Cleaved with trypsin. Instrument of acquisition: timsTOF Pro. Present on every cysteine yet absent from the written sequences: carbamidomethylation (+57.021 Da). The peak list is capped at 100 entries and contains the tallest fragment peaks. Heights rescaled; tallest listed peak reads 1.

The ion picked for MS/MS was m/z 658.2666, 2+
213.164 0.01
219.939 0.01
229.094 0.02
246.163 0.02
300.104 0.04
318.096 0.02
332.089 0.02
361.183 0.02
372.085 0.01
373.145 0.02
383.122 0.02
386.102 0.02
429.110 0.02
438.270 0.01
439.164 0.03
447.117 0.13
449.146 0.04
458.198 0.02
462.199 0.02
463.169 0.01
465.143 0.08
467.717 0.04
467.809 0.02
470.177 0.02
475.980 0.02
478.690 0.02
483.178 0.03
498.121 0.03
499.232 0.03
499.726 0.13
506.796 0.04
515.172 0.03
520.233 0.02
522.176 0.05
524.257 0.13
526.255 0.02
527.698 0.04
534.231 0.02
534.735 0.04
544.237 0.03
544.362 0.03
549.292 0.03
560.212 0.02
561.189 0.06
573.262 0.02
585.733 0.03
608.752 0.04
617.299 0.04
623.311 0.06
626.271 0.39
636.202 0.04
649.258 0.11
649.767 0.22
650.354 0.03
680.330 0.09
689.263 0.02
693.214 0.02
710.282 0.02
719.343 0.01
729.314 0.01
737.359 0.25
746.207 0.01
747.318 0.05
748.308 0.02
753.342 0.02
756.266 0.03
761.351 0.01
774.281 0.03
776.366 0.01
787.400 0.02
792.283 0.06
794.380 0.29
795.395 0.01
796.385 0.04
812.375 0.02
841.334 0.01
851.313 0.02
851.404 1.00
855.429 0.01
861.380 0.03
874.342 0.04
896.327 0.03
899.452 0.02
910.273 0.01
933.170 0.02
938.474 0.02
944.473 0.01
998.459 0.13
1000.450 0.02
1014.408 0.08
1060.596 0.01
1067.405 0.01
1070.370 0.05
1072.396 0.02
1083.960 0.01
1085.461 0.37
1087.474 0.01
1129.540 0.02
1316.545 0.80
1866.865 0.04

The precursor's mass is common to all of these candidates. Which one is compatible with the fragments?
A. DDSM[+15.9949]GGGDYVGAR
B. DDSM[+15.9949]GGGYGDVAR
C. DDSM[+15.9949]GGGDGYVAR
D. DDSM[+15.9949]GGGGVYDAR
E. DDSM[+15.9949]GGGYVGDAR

D

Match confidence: secure, 99%
Peak assignments: 229.094 [internal GGGG], 318.096 [b3], 361.183 [y3], 447.117 [b4-H2O], 499.726 [y10++], 515.172 [b6-CH4SO], 534.231 [y11-H2O++], 534.735 [y11-NH3++], 623.311 [y5], 636.202 [b7], 649.258 [precursor-H2O++], 680.330 [y6], 693.214 [b8], 719.343 [y7-H2O], 737.359 [y7], 774.281 [b9-H2O], 776.366 [y8-H2O], 792.283 [b9], 794.380 [y8], 851.404 [y9], 1070.370 [b11], 1085.461 [y11]